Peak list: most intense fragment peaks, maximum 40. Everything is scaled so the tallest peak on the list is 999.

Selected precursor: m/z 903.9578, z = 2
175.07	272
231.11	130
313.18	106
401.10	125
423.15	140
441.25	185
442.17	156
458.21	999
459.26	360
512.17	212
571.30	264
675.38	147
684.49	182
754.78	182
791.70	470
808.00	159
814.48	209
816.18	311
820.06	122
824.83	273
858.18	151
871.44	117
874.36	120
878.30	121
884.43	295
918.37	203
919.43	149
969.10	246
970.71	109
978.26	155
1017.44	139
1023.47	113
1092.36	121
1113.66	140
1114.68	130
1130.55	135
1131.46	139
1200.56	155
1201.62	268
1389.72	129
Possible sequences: {"TESTSTSTQAELIPSVR": "99%"}
Modifications: none
Mass error: +0.2 ppm
Intensity explained: 38%
Bond coverage: 8 of 16
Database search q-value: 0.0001
Protein match: Signal recognition particle receptor FtsY (ftsY, Q118A5)
Organism: Trichodesmium erythraeum
Observed mass: 1805.901 Da
Order not fixed by the main ion series: T1-E2, S3-T6, T8-Q9, A10-E11, P14-V16
Fragment assignments:
y1	175.07
y4	458.21
y5	571.30
y6	684.49
y8	884.43
y10	1113.66
y11	1200.56
b2	231.11
y4-NH3	441.25
b4-H2O	401.10
y4 isotope	459.26

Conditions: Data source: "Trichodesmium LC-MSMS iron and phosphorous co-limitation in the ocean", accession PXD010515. The biological material was derived from Trichodesmium erythraeum IMS101. Recorded for this sample: strain: IMS101. Proteins were proteolysed with trypsin. Measurements were performed with Orbitrap Fusion as the instrument. Low-resolution MS/MS; allow 0.5 m/z on fragment masses.